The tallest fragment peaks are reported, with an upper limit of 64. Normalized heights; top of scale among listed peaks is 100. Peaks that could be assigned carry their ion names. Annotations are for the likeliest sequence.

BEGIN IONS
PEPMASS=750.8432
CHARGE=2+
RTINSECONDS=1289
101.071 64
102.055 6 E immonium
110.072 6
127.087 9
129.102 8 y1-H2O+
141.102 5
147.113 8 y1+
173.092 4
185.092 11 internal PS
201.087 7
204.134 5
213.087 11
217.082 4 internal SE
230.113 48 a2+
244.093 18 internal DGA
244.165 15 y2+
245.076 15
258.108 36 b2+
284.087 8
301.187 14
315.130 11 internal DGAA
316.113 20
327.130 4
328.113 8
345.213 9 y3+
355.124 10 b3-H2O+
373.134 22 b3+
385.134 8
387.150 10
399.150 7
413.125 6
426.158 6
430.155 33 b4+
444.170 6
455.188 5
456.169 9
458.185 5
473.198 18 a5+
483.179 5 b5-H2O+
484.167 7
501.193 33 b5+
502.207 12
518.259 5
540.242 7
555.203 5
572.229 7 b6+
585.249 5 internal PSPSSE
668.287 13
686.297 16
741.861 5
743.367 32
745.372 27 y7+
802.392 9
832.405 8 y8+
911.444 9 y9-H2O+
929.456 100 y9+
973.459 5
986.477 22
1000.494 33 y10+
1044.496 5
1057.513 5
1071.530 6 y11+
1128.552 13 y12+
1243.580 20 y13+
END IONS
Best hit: AE(cam)DGAAPSPSSETPK
How sure: 0.60
Could also be: (cam)-AEDGAAPSPSSETPK - 0.10; none of these - 0.30
Measured neutral mass: 1499.672 Da

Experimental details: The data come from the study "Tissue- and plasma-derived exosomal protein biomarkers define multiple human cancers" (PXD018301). The study covers Homo sapiens and Mus musculus. Recorded for this sample: strain: 4T1 (breast cancer cell line); material: exosomes from cell culture supernatant; extract: sequential ultracentrifugation, tryptic digest. The protease here was trypsin. How were the ions fragmented? By HCD.